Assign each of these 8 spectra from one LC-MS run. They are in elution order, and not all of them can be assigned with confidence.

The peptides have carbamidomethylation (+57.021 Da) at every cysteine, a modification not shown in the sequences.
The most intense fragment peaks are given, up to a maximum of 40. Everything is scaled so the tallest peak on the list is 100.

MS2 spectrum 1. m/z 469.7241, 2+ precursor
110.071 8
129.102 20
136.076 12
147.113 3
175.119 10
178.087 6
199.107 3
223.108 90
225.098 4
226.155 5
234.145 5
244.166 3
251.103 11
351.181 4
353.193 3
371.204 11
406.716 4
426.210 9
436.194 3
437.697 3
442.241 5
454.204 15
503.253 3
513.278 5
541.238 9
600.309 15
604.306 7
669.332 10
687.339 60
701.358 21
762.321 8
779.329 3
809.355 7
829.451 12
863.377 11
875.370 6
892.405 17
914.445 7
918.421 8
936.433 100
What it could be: unidentified
A peptide near this m/z would explain some peaks: SYSSAAHSK/2 at m/z 469.22, with y1 147.113, y2 234.145, b2 251.103, y3 371.204, y4 442.241, y5 513.278, y6 600.309, y7 687.339

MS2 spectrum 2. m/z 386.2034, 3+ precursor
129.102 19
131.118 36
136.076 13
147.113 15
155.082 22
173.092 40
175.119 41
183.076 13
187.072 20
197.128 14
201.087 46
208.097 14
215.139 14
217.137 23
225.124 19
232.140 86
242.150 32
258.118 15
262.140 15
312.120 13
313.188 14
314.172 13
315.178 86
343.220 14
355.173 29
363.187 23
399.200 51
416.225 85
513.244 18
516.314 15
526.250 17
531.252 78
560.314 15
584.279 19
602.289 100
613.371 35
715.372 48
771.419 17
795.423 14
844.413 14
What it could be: no reliable match

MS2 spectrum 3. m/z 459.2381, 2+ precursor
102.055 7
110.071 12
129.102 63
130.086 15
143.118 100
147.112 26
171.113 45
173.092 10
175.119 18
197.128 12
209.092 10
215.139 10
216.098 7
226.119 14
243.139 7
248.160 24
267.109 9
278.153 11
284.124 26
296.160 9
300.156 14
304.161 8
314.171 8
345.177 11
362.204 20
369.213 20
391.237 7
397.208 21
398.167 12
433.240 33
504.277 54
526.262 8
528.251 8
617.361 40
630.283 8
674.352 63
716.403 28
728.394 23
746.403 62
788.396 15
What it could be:
1) KDPTNSQK | 45%
Peak labels:
y1 +K 147.112
y3 +SQ 362.204
y6 +PTN 674.352
y1-H2O 129.102
y1-NH3 130.086
y3-NH3 345.177
b2-H2O 226.119
Apparently also in the isolation window: AVELAANTK/2 at m/z 458.76, with b2 171.113, y2 248.160, b3 300.156, y4 433.240, y5 504.277, y6 617.361, y7 746.403

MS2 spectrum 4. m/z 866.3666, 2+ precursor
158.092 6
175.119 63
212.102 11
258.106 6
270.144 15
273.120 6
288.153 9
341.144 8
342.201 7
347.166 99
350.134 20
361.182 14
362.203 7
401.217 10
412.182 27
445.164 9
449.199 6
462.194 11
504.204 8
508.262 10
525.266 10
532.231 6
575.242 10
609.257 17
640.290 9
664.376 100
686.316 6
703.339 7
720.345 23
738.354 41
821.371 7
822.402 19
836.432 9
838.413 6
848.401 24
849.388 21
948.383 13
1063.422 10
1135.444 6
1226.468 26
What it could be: unknown

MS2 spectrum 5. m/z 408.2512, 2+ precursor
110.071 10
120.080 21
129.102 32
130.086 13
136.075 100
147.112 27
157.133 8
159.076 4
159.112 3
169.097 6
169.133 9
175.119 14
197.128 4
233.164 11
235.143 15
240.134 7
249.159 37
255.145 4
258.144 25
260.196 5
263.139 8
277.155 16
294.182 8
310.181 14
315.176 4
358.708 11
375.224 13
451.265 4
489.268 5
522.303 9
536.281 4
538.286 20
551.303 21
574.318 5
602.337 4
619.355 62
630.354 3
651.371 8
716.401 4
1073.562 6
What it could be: none found

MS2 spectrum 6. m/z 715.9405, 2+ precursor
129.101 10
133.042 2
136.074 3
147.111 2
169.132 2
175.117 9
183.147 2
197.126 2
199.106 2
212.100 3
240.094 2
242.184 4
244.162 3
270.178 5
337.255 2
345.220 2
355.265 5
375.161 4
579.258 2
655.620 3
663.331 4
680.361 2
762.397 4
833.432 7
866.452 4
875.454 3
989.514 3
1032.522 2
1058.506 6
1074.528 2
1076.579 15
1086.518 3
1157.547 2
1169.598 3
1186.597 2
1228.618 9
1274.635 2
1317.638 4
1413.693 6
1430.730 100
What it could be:
1) LKLPISVHEVAPK | 85%
Mods: none
Monoisotopic mass: 1429.8657 Da
Share of listed intensity explained: 22%
Peak labels:
y1 +K 147.111
y2 +P 244.162
y6 680.361
y8 +SV 866.452
y10 +PI 1076.579
b2 +LK 242.184
b3 +L 355.265
y1-H2O 129.101
y6-NH3 663.331
y7-NH3 762.397
b3-H2O 337.255

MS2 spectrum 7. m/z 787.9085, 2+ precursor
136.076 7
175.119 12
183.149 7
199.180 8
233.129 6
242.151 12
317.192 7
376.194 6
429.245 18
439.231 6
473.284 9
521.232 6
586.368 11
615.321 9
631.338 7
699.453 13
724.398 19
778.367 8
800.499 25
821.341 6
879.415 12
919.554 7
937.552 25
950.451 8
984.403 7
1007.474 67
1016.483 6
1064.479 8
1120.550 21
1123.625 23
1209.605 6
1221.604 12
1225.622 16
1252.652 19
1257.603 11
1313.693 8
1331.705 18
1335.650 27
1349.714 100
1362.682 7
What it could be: unassigned
A peptide near this m/z would explain some peaks: LLPEGEHTILGVAAR/2 at m/z 788.45, with y1 175.119, y3 317.192, y5 473.284, y6 586.368, y7 699.453, y8 800.499, y9 937.552, y11 1123.625, y13 1349.714

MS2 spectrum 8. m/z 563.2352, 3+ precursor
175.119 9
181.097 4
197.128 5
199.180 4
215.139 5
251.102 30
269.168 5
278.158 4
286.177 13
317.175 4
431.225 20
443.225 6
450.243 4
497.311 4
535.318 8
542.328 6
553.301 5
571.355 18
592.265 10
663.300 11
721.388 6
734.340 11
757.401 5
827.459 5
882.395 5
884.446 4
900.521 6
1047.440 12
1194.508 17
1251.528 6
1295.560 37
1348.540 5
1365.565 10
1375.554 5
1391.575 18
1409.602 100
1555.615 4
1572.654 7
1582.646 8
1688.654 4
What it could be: no confident match

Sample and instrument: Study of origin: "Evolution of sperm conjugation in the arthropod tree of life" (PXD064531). Recorded for this sample: organism: Cuerna striata; material: spermatostyles (pooled from several males); extract: SDS-PAGE gel slice, in-gel tryptic digest; fraction: gel slice 3. The enzyme used for digestion was trypsin. Instrument = Orbitrap Fusion Lumos.